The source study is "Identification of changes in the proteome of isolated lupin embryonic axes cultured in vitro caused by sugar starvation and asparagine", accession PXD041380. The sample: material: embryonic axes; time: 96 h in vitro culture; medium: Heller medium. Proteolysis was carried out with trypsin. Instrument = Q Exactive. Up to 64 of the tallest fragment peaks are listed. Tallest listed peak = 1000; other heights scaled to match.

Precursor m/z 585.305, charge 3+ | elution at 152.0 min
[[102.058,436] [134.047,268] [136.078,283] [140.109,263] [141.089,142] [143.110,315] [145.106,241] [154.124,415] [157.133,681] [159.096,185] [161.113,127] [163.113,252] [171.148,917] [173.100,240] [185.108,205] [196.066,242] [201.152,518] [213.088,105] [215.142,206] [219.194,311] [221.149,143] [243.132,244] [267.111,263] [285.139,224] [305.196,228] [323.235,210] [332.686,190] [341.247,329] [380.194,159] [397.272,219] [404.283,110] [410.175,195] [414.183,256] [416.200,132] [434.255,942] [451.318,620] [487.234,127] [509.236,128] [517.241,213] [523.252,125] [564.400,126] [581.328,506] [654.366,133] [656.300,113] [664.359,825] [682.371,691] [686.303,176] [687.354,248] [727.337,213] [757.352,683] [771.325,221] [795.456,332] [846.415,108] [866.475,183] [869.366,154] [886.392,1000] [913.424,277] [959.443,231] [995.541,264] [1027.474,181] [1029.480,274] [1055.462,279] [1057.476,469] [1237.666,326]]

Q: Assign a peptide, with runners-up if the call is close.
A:
1. (itraq8)-EFTLAEIEHFVD [secure, 99%]

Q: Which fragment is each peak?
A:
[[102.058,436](?) [134.047,268](y1) [136.078,283](?) [140.109,263](?) [141.089,142](?) [143.110,315](?) [145.106,241](?) [154.124,415](?) [157.133,681](?) [159.096,185](?) [161.113,127](?) [163.113,252](?) [171.148,917](?) [173.100,240](?) [185.108,205](?) [196.066,242](?) [201.152,518](?) [213.088,105](?) [215.142,206](?) [219.194,311](?) [221.149,143](?) [243.132,244](?) [267.111,263](?) [285.139,224](?) [305.196,228](?) [323.235,210](?) [332.686,190](?) [341.247,329](?) [380.194,159](y6^2) [397.272,219](?) [404.283,110](?) [410.175,195](?) [414.183,256](?) [416.200,132](?) [434.255,942](b1) [451.318,620](?) [487.234,127](?) [509.236,128](EIEH internal) [517.241,213](y4) [523.252,125](?) [564.400,126](?) [581.328,506](b2) [654.366,133](a3) [656.300,113](?) [664.359,825](b3-18) [682.371,691](b3) [686.303,176](?) [687.354,248](?) [727.337,213](?) [757.352,683](?) [771.325,221](?) [795.456,332](b4) [846.415,108](?) [866.475,183](b5) [869.366,154](?) [886.392,1000](?) [913.424,277](?) [959.443,231](y8) [995.541,264](b6) [1027.474,181](?) [1029.480,274](?) [1055.462,279](?) [1057.476,469](?) [1237.666,326](b8)]